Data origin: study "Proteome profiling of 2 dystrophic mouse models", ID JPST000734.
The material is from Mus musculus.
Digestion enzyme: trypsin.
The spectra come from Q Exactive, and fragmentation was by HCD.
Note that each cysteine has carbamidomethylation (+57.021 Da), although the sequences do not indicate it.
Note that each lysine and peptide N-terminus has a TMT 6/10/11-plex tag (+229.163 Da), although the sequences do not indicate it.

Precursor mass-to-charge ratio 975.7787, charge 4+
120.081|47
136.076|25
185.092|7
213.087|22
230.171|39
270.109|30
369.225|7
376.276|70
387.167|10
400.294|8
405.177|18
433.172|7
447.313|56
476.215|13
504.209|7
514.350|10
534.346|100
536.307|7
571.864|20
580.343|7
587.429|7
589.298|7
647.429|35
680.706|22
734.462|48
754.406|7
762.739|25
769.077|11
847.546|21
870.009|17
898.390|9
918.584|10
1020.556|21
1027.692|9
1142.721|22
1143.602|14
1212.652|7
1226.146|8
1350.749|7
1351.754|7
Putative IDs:
  KLVIDDVRPEDEGDYTFVPDGYALSLSAK (99%)
Theoretical neutral mass: 3899.0813 Da; Intensity explained: 85%; Cleavages seen: 15 of 28; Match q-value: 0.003; Organism: Mus musculus; Neutral mass: 3899.086 Da; Termini: one end was not made by the enzyme; Order taken from the database: L2-V3, I4-D5, V7-D11, E12-D14, Y15-F17, P19-Y22
Assignments: {"376.276": "y_1", "447.313": "y_2", "534.346": "y_3", "647.429": "y_4", "734.462": "y_5", "847.546": "y_6", "918.584": "y_7", "1350.749": "y_11", "587.429": "b_1", "400.294": "b_3++", "1027.692": "b_5", "514.350": "b_5++", "1142.721": "b_6", "571.864": "b_6++", "870.009": "b_11++", "580.343": "b_11+++", "1020.556": "b_14++", "680.706": "b_14+++", "1226.146": "b_17++", "1143.602": "b_16-H2O++", "185.092": "internal PD-CO", "213.087": "internal PD", "270.109": "internal PDG", "433.172": "internal PDGY", "504.209": "internal PDGYA", "120.081": "imm. F", "136.076": "imm. Y", "230.171": "cleaved tag", "1351.754": "y_11 isotope"}